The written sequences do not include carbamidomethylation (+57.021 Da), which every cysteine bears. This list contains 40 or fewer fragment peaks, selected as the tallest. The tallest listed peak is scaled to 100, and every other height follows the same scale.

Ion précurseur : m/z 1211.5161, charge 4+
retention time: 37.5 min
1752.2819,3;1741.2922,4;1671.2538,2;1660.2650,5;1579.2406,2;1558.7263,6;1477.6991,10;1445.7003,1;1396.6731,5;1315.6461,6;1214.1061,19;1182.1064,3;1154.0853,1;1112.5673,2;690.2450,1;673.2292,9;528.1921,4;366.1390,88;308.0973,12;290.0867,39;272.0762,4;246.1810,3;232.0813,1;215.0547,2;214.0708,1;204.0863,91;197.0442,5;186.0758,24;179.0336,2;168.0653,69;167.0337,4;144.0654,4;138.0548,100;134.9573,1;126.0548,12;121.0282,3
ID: no reliable match
Neutral mass: 4842.035 Da

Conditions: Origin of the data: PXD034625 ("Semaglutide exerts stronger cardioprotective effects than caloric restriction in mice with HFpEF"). Sampled organism(s): Mus musculus. Recorded for this sample: material: blood plasma. Peptides were produced with trypsin as the protease. Peptides were fragmented with HCD.